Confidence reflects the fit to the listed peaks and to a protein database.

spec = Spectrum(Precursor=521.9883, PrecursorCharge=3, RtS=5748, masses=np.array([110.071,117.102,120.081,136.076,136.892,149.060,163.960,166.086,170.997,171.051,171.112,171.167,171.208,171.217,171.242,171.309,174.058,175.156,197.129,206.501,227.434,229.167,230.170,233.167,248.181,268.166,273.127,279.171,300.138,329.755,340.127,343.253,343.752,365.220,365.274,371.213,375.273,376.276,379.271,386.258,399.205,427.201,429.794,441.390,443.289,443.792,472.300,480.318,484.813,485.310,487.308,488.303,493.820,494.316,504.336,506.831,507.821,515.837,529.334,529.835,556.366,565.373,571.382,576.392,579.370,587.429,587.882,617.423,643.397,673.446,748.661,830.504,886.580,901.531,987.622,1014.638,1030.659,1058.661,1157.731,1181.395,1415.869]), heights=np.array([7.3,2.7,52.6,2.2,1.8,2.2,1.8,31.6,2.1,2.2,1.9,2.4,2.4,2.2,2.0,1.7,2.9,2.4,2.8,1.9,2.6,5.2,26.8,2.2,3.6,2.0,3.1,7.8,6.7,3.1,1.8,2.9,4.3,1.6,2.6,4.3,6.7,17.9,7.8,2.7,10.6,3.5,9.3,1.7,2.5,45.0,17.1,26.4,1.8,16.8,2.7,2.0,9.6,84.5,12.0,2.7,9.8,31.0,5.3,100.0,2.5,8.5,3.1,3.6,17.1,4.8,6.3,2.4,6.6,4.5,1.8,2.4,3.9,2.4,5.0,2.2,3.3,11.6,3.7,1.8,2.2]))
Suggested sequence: [TMT6plex]-K[TMT6plex]VAETAVQLF
Confidence: almost certain, 99%
Runners-up: n/a
PTMs: a TMT 6/10/11-plex tag on the N-terminus and a TMT 6/10/11-plex tag on K1
Precursor mass error: -0.4 ppm
Explained intensity: 58%
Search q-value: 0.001
From protein: Eukaryotic peptide chain release factor subunit 1 (ETF1, P62495)
Location: 204-213
Protein's organism: Homo sapiens
Peptide ends: one end was not made by the enzyme
Order not shown by the fragments: none
Matched peaks:
120.081 imm(F)
166.086 y1
171.112 internal-VA
230.170 whole tag
279.171 y2
343.752 b2(2+)
379.271 b3(2+)
443.792 b4(2+)
485.310 b5-H2O(2+)
494.316 b5(2+)
529.835 b6(2+)
579.370 b7(2+)
587.429 b1
643.397 b8(2+)
886.580 b4
987.622 b5
1058.661 b6
1157.731 b7

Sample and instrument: Sample organism: Homo sapiens. The sample: strain: HUDEP2; material: cells; mixed conditions: wild type and HBB knockout. The protease here was trypsin. Peptides were fragmented with HCD and the spectra were recorded on LTQ Orbitrap.